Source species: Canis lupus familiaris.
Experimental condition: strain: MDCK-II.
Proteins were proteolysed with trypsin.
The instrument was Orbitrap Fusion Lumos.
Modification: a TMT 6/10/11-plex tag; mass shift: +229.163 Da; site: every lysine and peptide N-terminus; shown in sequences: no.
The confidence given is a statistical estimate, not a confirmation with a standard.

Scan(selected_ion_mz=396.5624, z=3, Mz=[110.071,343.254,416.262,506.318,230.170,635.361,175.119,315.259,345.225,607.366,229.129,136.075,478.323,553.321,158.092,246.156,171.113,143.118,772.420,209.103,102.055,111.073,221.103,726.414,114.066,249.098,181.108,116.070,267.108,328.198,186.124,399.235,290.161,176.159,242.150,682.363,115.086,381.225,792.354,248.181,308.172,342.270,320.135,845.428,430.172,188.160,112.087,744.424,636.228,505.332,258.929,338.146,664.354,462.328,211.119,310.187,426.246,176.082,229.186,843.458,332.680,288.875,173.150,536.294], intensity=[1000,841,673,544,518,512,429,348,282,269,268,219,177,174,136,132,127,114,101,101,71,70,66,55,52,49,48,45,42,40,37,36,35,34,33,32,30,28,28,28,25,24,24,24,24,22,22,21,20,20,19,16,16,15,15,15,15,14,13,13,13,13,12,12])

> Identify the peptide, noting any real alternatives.
LYEHLQR (confidence 0.95)

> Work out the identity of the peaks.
[(110.071, "Imm-H"), (343.254, "b1"), (416.262, "y3"), (506.318, "b2"), (230.170, "intact tag"), (635.361, "b3"), (175.119, "y1"), (315.259, "a1"), (607.366, "a3"), (136.075, "Imm-Y"), (478.323, "a2"), (553.321, "y4"), (158.092, "y1-NH3"), (772.420, "b4"), (102.055, "Imm-E"), (111.073, "Imm-H M+1"), (249.098, "int(EH-H2O)"), (267.108, "int(EH)"), (399.235, "y3-NH3"), (242.150, "int(LQ)"), (682.363, "y5"), (845.428, "y6"), (430.172, "int(YEH)"), (112.087, "Imm-R-NH3"), (744.424, "a4"), (664.354, "y5-H2O"), (332.680, "y5-H2O 2+"), (536.294, "y4-NH3")]

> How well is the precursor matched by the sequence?
Theory gives m/z 396.5627; the error is then -0.7 ppm.

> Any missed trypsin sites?
None.

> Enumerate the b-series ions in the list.
b1, b2, b3 and b4.